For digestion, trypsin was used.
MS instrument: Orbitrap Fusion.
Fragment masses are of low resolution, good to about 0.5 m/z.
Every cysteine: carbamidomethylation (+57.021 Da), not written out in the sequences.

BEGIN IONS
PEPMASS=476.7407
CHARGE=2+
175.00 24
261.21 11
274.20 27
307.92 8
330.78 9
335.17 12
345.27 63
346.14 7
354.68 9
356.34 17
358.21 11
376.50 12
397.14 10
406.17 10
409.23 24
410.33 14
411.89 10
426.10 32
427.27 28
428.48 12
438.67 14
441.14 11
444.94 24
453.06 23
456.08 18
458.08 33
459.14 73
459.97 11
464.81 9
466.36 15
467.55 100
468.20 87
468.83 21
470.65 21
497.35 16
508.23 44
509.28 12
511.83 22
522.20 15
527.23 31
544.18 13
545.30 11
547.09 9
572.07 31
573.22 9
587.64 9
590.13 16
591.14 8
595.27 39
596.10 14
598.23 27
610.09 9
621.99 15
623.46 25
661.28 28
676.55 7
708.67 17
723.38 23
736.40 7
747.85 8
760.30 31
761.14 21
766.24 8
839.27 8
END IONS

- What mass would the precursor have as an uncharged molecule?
  The expression (m/z − 1.00728) × 2 evaluates to 951.467 Da.

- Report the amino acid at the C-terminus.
  R (arginine).

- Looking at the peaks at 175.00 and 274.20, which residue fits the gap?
  The gap amounts to 99.20; the matching residue is valine (V) at residue mass 99.07.

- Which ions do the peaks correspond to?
  175.00: y1, 274.20: y2, 345.27: y3, 354.68: y6++, 358.21: b3, 467.55: parent-H2O++, 508.23: y4, 509.28: y4 M+1, 590.13: b5-H2O, 591.14: b5-H2O M+1, 595.27: y5, 596.10: y5 M+1, 661.28: b6-H2O, 760.30: b7-H2O

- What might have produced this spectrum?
  EDLSYAVR (prob. 99%)

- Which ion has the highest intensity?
  m/z 467.55 represents parent-H2O++, namely the whole peptide after loss of water.